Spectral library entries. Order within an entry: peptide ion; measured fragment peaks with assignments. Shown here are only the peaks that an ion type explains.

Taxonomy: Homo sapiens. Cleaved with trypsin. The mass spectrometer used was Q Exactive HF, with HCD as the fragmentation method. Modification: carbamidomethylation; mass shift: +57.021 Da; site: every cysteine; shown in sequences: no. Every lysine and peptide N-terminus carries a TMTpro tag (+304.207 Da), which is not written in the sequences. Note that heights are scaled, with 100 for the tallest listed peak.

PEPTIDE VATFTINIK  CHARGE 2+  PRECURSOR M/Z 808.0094
305.215; 57.2 = intact tag
376.288; 43.3 = a1
404.283; 83.8 = b1
451.320; 100.0 = y1
475.321; 34.7 = b2
558.358; 7.7 = b3-H2O
564.406; 37.9 = y2
576.369; 31.0 = b3
678.447; 52.7 = y3
705.427; 7.7 = b4-H2O
723.439; 25.1 = b4
774.500; 7.3 = y4-NH3
791.534; 17.4 = y4
824.486; 41.8 = b5
892.582; 18.6 = y5
919.560; 14.4 = b6-H2O
937.571; 21.1 = b6
1039.654; 11.3 = y6
1051.610; 40.4 = b7
1140.692; 9.5 = y7
1164.693; 18.1 = b8
1211.735; 15.5 = y8
Match probability: 0.99

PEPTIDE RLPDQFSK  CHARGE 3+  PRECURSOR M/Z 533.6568
120.081; 29.0 = immonium F
231.162; 18.8 = b1^2
305.214; 35.1 = intact tag
393.744; 100.0 = b4^2
451.320; 69.2 = y1
538.353; 62.5 = y2
557.374; 54.0 = b2-NH3
685.427; 26.6 = y3
769.454; 31.5 = b4-NH3
786.479; 37.5 = b4
796.455; 25.4 = y4-NH3
813.480; 24.5 = y4
Match probability: 0.99

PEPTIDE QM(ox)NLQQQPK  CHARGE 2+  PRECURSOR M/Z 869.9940
305.215; 11.4 = intact tag
405.278; 7.5 = a1
433.274; 23.4 = b1
451.320; 8.8 = y1
516.311; 5.4 = b2-CH4SO
548.373; 100.0 = y2
630.354; 9.7 = b3-CH4SO
658.421; 7.1 = y3-H2O
659.406; 11.2 = y3-NH3
676.433; 7.4 = y3
694.352; 6.9 = b3
743.438; 12.4 = b4-CH4SO
787.466; 7.5 = y4-NH3
804.491; 8.0 = y4
807.437; 9.0 = b4
837.995; 43.0 = parent-CH4SO^2
861.480; 5.5 = parent-NH3^2
915.522; 4.9 = y5-NH3
932.549; 7.6 = y5
935.496; 8.4 = b5
999.556; 15.1 = b6-CH4SO
1063.553; 8.6 = b6
1127.614; 21.2 = b7-CH4SO
1191.612; 9.6 = b7
1242.717; 4.7 = y8-CH4SO
Match probability: 0.99

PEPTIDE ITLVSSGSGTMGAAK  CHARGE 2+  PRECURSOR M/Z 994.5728
305.215; 41.9 = intact tag
390.304; 43.9 = a1
418.299; 100.0 = b1
451.321; 77.8 = y1
519.347; 61.8 = b2
522.358; 47.3 = y2
593.395; 17.8 = y3
604.436; 14.9 = a3
614.421; 19.0 = b3-H2O
632.431; 78.0 = b3
650.419; 45.2 = y4
703.504; 8.1 = a4
731.500; 75.1 = b4
781.458; 24.0 = y5
818.532; 23.4 = b5
882.505; 10.5 = y6
887.555; 8.9 = b6-H2O
905.563; 8.5 = b6
939.527; 18.3 = y7
1026.562; 11.2 = y8
1049.617; 8.0 = b8
1083.581; 22.1 = y9
1170.614; 21.2 = y10
1207.689; 11.0 = b10
1257.645; 48.4 = y11
1356.714; 17.3 = y12
1466.789; 9.8 = b13
1469.799; 8.9 = y13
1537.825; 8.2 = b14
1570.845; 16.4 = y14
Match probability: 0.99

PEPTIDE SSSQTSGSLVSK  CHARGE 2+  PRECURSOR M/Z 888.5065
305.215; 26.0 = intact tag
392.247; 37.2 = b1
451.320; 51.7 = y1
479.279; 18.3 = b2
538.353; 100.0 = y2
566.311; 19.8 = b3
637.422; 41.6 = y3
666.374; 10.0 = a4
694.371; 34.6 = b4
750.506; 17.4 = y4
795.419; 26.9 = b5
837.539; 12.3 = y5
879.501; 18.2 = parent-H2O^2
882.451; 18.7 = b6
894.559; 24.3 = y6
939.472; 14.7 = b7
981.592; 24.1 = y7
998.512; 9.6 = a8
1008.492; 10.9 = b8-H2O
1026.505; 38.7 = b8
1082.640; 20.3 = y8
1111.596; 9.5 = a9
1121.578; 17.6 = b9-H2O
1139.589; 35.3 = b9
1238.657; 51.0 = b10
1325.691; 12.9 = b11
1384.765; 9.7 = y11
Match probability: 0.99

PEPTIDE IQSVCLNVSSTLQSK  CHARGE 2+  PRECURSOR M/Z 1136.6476
305.215; 44.1 = intact tag
390.304; 40.2 = a1
418.299; 100.0 = b1
451.321; 55.3 = y1
538.353; 72.9 = y2
546.358; 56.6 = b2
615.380; 9.9 = b3-H2O
633.390; 52.7 = b3
649.380; 11.4 = y3-NH3
666.412; 46.8 = y3
704.464; 19.0 = a4
714.448; 20.3 = b4-H2O
732.459; 52.2 = b4
779.496; 30.0 = y4
864.494; 10.7 = a5
880.545; 20.2 = y5
892.490; 44.4 = b5
967.576; 27.3 = y6
1005.574; 25.8 = b6
1054.609; 57.0 = y7
1119.618; 44.5 = b7
1127.643; 8.8 = parent-H2O^2
1128.136; 18.9 = parent-NH3^2
1153.677; 17.7 = y8
1218.686; 34.6 = b8
1267.720; 22.4 = y9
1305.717; 12.5 = b9
1380.817; 9.8 = y10
1540.835; 19.6 = y11
1726.935; 8.1 = y13
Match probability: 0.99